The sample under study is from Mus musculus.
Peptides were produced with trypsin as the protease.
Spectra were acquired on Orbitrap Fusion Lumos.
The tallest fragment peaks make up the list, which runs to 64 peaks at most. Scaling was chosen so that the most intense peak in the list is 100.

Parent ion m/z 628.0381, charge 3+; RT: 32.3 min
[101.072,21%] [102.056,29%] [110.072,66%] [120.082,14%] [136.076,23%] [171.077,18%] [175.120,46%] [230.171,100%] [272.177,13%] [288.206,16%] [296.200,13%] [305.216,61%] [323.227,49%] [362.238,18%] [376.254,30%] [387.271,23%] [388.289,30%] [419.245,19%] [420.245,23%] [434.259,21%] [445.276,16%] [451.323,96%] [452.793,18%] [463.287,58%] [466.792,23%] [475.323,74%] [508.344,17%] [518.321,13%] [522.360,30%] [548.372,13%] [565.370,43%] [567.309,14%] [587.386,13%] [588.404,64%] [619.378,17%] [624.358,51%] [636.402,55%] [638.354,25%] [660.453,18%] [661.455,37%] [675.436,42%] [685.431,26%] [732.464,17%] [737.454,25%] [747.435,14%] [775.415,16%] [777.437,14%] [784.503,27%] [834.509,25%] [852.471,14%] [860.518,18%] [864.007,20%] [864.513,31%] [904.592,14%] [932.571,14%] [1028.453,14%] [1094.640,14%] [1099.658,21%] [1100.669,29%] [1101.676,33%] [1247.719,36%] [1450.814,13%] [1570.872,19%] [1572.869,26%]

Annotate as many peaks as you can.
451.323 -> y1 +K(+304.21) | 522.360 -> y2 +A | 636.402 -> y3 +N | 737.454 -> y4 +T | 834.509 -> y5 +P | 362.238 -> b1 +(+304.21)-G | 475.323 -> b2 +L | 588.404 -> b3 +L | 675.436 -> b4 +S | 732.464 -> b5 +G | 860.518 -> b6 +Q | 619.378 -> y3-NH3 | 567.309 -> y8-NH3^2+ | 101.072 -> imm. Q | 305.216 -> intact tag

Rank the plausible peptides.
#1 (+304.21)-GLLSGQTSPTNAK(+304.21) | firm

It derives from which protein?
BLOC-1-related complex subunit 5 (Borcs5, Q9D920), residues 68 to 80.

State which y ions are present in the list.
y1, y2, y3, y4 and y5.

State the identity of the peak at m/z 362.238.
Assignment for m/z 362.238: b1, i.e. the first residue (G), charge 1+.